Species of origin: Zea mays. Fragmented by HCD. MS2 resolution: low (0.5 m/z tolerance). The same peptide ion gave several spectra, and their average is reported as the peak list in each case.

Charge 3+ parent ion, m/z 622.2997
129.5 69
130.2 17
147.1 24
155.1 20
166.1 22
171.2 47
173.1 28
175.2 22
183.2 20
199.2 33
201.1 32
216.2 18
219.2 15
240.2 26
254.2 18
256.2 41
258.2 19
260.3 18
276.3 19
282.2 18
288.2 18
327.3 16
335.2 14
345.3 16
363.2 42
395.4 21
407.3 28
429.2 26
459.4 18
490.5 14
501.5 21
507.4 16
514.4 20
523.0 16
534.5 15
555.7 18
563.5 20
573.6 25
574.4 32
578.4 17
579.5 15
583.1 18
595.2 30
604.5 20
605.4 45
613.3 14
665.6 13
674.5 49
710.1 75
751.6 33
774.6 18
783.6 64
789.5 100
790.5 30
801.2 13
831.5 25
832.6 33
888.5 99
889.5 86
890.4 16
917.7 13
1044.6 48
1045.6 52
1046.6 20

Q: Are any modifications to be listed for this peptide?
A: Yes. Modification list: oxidation on M4.

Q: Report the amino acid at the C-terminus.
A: Lysine, written K.

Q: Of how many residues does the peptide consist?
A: Its length is 17 residues.

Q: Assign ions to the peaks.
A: 789.5 y7+ | 710.1 y13++ | 783.6 y14++ | 674.5 y12++ | 201.1 b2+ | 790.5 y7+ 13C | 173.1 a2+ | 429.2 b4-H2O+ | 147.1 y1+ | 395.4 y7++ | 183.2 b2-H2O+ | 563.5 y5+ | 276.3 y2+ | 258.2 y2-H2O+ | 282.2 b3-H2O+ or y5++ | 459.4 y8++ | 578.4 b11-H2O++

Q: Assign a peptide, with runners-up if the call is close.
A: EAVM[Oxidation]ATAEEKPESTVEK
Assignment confidence: very strong
Could also be: none

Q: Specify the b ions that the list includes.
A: b2.